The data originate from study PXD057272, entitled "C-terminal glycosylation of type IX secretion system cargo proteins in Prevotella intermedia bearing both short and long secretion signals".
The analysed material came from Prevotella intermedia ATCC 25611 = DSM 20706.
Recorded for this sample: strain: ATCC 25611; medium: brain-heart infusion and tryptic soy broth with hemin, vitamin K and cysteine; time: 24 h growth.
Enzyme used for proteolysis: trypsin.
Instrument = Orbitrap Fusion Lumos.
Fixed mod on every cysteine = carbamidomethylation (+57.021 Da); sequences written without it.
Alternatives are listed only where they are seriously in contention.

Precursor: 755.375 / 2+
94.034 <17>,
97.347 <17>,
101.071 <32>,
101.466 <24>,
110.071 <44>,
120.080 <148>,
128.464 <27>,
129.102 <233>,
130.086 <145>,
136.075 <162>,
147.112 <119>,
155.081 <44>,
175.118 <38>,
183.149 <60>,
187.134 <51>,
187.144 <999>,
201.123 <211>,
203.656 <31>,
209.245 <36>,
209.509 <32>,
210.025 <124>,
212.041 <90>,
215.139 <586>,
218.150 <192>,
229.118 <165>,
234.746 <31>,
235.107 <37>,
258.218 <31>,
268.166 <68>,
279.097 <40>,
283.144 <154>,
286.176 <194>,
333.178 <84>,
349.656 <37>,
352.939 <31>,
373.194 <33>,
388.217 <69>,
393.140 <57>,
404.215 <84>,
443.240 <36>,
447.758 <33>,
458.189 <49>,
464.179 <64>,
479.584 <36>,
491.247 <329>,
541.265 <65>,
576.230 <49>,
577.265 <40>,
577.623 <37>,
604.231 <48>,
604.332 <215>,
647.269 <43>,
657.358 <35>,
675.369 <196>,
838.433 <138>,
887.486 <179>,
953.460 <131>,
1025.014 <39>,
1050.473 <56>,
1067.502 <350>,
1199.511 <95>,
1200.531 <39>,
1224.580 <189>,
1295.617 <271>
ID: not identified